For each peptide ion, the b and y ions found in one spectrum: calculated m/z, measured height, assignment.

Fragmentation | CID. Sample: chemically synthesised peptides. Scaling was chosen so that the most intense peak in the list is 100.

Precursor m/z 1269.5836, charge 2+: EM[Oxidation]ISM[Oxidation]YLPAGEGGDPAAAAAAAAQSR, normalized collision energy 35
1638.783	100 [y19]
1055.559	59 [y12]
900.384	29 [b7]
1470.693	22 [y17]
1284.629	20 [y15]
745.395	17 [y8]
887.469	16 [y10]
674.358	16 [y7]
816.432	15 [y9]
1068.474	13 [b9]
1483.608	12 [b14]
532.284	10 [y5]
461.247	10 [y4]
603.321	9 [y6]
819.895	9 [y19++]
1751.867	8 [y20]
787.300	8 [b6]
1227.608	8 [y14]
1170.586	7 [y13]
1254.538	7 [b11]
771.369	6 [y18++]
1793.772	5 [b18]
624.237	5 [b5]
1413.672	4 [y16]
1541.730	4 [y18]
1864.809	4 [b19]
958.506	3 [y11]
1651.698	3 [b16]
390.169	3 [b3]
390.210	3 [y3]
1722.735	3 [b17]
1125.495	3 [b10]
1368.581	3 [b13]
1075.003	2 [y23++]
1311.560	2 [b12]
1914.930	2 [y21]
1935.846	2 [b20]
1131.545	2 [y24++]
1031.487	2 [y22++]
997.437	2 [b8]
1205.062	1 [y25++]
707.339	1 [y16++]
1580.661	1 [b15]
477.201	1 [b4]

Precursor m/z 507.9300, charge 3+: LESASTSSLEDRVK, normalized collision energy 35
243.134	100 [b2]
704.849	99 [y13++]
596.812	23 [y11++]
561.293	19 [y10++]
330.166	6 [b3]
517.777	6 [y9++]
402.282	5 [y3]
201.645	5 [y3++]
688.339	4 [b13++]
646.352	3 [y5]
467.254	3 [y8++]
259.158	2 [y4++]
401.203	2 [b4]
488.235	2 [b5]
423.738	1 [y7++]
1120.500	1 [b11]
763.347	1 [b8]
759.436	1 [y6]
676.315	1 [b7]
1121.580	1 [y10]
1034.548	1 [y9]
380.222	1 [y6++]
846.468	1 [y7]
638.804	1 [b12++]
246.181	1 [y2]
323.680	1 [y5++]
147.113	1 [y1]
876.431	1 [b9]
1005.474	1 [b10]
933.500	1 [y8]
589.283	1 [b6]

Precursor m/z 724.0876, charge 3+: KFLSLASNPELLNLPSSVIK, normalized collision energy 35
630.382	100 [y6]
770.940	86 [b14++]
857.509	49 [y8]
1012.575	34 [b19++]
714.398	28 [b13++]
600.835	25 [b11++]
743.466	23 [y7]
970.593	19 [y9]
657.377	17 [b12++]
861.483	14 [b8]
655.390	14 [y12++]
956.033	13 [b18++]
660.408	13 [b6]
544.293	8 [b10++]
1087.578	7 [b10]
1200.662	7 [b11]
948.046	6 [y18++]
1083.677	6 [y10]
485.800	6 [y9++]
589.371	5 [b5]
791.446	5 [y15++]
260.197	4 [y2]
747.440	4 [b7]
906.499	3 [b17++]
1021.580	3 [y19++]
542.342	3 [y10++]
533.329	3 [y5]
819.467	3 [b15++]
958.536	3 [b9]
429.258	2 [y8++]
446.297	2 [y4]
315.695	2 [y6++]
389.255	2 [b3]
476.287	2 [b4]
479.771	2 [b9++]
1313.746	2 [b12]
431.245	2 [b8++]
359.265	2 [y3]
374.224	2 [b7++]
891.504	1 [y17++]
295.189	1 [b5++]
276.171	1 [b2]
1309.773	1 [y12]
1540.873	1 [b14]
1212.720	1 [y11]
1427.789	1 [b13]

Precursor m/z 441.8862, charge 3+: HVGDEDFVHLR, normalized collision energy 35
425.262	100 [y3]
544.262	61 [y9++]
653.253	46 [b6]
524.330	38 [y4]
288.203	37 [y2]
336.203	31 [y5++]
393.716	29 [y6++]
800.321	26 [b7]
237.135	25 [b2]
213.135	22 [y3++]
593.796	21 [y10++]
409.183	19 [b4]
175.119	16 [y1]
458.238	13 [y7++]
262.669	12 [y4++]
538.226	12 [b5]
671.399	8 [y5]
518.728	8 [b9++]
899.389	7 [b8]
515.751	6 [y8++]
786.426	4 [y6]
575.270	4 [b10++]
400.664	3 [b7++]
327.130	3 [b6++]
450.198	2 [b8++]
915.468	1 [y7]
294.156	1 [b3]
147.582	1 [b3++]
1030.495	1 [y8]
1087.517	1 [y9]
205.095	1 [b4++]
1036.448	1 [b9]

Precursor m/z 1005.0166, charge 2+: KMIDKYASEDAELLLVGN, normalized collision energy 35
910.479	100 [b16++]
860.945	63 [b15++]
938.990	25 [b17++]
804.403	24 [b14++]
1607.799	16 [b14]
850.449	16 [b7]
1181.551	14 [b10]
779.412	9 [b6]
747.861	9 [b13++]
1494.714	9 [b13]
1381.630	9 [b12]
1066.524	8 [b9]
488.254	8 [b4]
1252.588	7 [b11]
937.481	6 [b8]
1521.780	5 [y14]
828.483	5 [y8]
757.445	5 [y7]
616.349	5 [b5]
943.509	5 [y9]
402.235	4 [y4]
761.393	4 [y14++]
1720.883	4 [b15]
628.403	4 [y6]
515.319	3 [y5]
875.449	2 [y16++]
1393.685	2 [y13]
591.279	2 [b10++]
1159.584	1 [y11]
1230.621	1 [y12]
691.319	1 [b12++]
1072.552	1 [y10]
373.227	1 [b3]
1749.891	1 [y16]
1636.807	1 [y15]
289.151	1 [y3]
1880.931	1 [y17]

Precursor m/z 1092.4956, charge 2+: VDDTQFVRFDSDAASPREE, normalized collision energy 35
927.935	100 [y16++]
985.448	82 [y17++]
759.363	75 [y7]
1425.628	55 [b12]
961.422	51 [y9]
961.474	51 [b8]
1223.517	49 [y11]
1223.569	49 [b10]
1018.969	9 [b18++]
954.448	6 [b17++]
530.257	6 [y4]
617.289	5 [y5]
1567.702	4 [b14]
874.390	4 [y8]
1654.734	4 [b15]
688.326	3 [y6]
1076.449	3 [y10]
1496.665	3 [b13]
813.381	3 [y14++]
877.411	3 [y15++]
1042.961	2 [y18++]
706.304	1 [b6]
690.313	1 [y12++]
1310.601	1 [b11]
1108.542	1 [b9]
612.262	1 [y11++]
612.288	1 [b10++]
559.236	1 [b5]
1379.619	1 [y12]
805.373	1 [b7]
330.130	1 [b3]
431.177	1 [b4]
876.397	1 [b16++]
433.204	1 [y3]
713.318	1 [b12++]
739.847	1 [y13++]
1478.687	1 [y13]
1751.787	1 [b16]

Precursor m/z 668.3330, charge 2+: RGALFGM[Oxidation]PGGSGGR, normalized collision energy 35
749.376	100 [b7]
587.290	78 [y7]
1179.557	51 [y13]
602.341	46 [b6]
398.251	45 [b4]
938.415	41 [y10]
545.319	40 [b5]
1161.547	27 [b13]
480.740	27 [b10++]
960.472	26 [b10]
581.277	25 [b13++]
791.346	25 [y9]
1047.504	24 [b11]
376.194	20 [y4]
903.451	19 [b9]
590.282	19 [y13++]
561.772	19 [y12++]
1104.526	17 [b12]
846.429	17 [b8]
490.237	16 [y6]
294.148	12 [y7++]
433.215	12 [y5]
452.229	12 [b9++]
375.192	10 [b7++]
734.325	10 [y8]
524.256	10 [b11++]
285.167	9 [b3]
289.162	8 [y3]
232.140	8 [y2]
469.711	8 [y10++]
1122.536	7 [y12]
526.253	7 [y11++]
1051.499	6 [y11]
396.177	4 [y9++]
214.130	1 [b2]

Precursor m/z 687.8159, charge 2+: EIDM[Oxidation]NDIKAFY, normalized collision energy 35
597.279	100 [b10++]
528.282	81 [y4]
1046.482	74 [b9]
523.745	61 [b9++]
329.150	44 [y2]
1193.551	37 [b10]
847.350	29 [b7]
1132.498	23 [y9]
641.366	22 [y5]
566.753	19 [y9++]
975.445	18 [b8]
870.436	15 [y7]
756.393	11 [y6]
734.266	11 [b6]
400.187	10 [y3]
488.226	6 [b8++]
505.196	6 [b4]
1017.471	5 [y8]
619.239	3 [b5]
243.134	3 [b2]
623.295	2 [y10++]
358.161	1 [b3]
1245.582	1 [y10]
321.186	1 [y5++]

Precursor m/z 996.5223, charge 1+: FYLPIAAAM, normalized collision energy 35
847.471	100 [b8]
776.434	63 [b7]
573.307	60 [y6]
705.397	31 [b6]
686.391	17 [y7]
634.360	15 [b5]
424.223	9 [b3]
521.276	8 [b4]
363.170	2 [y4]
311.139	1 [b2]
849.454	1 [y8]
476.254	1 [y5]

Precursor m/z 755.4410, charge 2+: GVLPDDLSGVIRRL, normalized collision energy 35
457.301	100 [y8++]
514.814	52 [y9++]
400.759	34 [y7++]
620.854	20 [y11++]
689.894	17 [b13++]
913.594	13 [y8]
677.396	11 [y12++]
800.510	5 [y7]
1222.679	5 [b12]
597.288	4 [b6]
1240.701	3 [y11]
713.478	3 [y6]
288.203	2 [y2]
1028.621	2 [y9]
656.457	2 [y5]
710.372	2 [b7]
611.843	2 [b12++]
953.494	1 [b10]
444.304	1 [y3]
270.181	1 [b3]
726.930	1 [y13++]
557.388	1 [y4]
572.328	1 [y10++]
797.404	1 [b8]
854.425	1 [b9]
1066.578	1 [b11]
482.261	1 [b5]
367.234	1 [b4]
1143.648	1 [y10]
1353.785	1 [y12]
1452.853	1 [y13]